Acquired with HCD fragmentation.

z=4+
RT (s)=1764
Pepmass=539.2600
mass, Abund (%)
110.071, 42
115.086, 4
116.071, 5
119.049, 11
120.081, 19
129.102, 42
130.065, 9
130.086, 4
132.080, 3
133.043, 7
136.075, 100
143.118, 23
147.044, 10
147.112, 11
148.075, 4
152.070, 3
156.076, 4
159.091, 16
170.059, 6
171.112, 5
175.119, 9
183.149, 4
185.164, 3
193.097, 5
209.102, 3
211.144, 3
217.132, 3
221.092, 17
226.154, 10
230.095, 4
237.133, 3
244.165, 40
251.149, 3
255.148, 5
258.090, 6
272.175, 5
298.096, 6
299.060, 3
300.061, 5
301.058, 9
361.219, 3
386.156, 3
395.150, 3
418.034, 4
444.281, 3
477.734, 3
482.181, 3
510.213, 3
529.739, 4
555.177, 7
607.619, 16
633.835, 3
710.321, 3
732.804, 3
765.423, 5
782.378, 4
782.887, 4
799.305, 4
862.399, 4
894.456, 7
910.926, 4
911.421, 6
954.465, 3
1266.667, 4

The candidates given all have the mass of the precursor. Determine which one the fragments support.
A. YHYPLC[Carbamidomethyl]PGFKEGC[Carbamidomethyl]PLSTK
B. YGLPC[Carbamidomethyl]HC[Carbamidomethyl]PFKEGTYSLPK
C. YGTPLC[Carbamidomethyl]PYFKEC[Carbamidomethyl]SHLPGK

B; YGLPC[Carbamidomethyl]HC[Carbamidomethyl]PFKEGTYSLPK.

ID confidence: 0.99
Peak assignments: {"110.071": "Imm-H", "120.081": "Imm-F", "129.102": "y1-H2O", "130.086": "y1-NH3", "133.043": "Imm-C(cam)", "136.075": "Imm-Y", "143.118": "int GL-CO", "147.112": "y1", "171.112": "int GL", "183.149": "int LP-CO", "193.097": "a2", "211.144": "int LP", "221.092": "b2", "226.154": "y2-H2O", "230.095": "int PC[Carbamidomethyl]-CO", "244.165": "y2", "258.090": "int PC[Carbamidomethyl]", "298.096": "int C[Carbamidomethyl]H", "395.150": "int PC[Carbamidomethyl]H", "444.281": "y4", "555.177": "int PC[Carbamidomethyl]HC[Carbamidomethyl]", "607.619": "y15+++", "633.835": "y11++", "782.378": "y13++", "782.887": "y13++ iso1", "799.305": "int PC[Carbamidomethyl]HC[Carbamidomethyl]PF", "862.399": "y14++", "894.456": "y8", "910.926": "y15++", "911.421": "y15++ iso1", "1266.667": "y11"}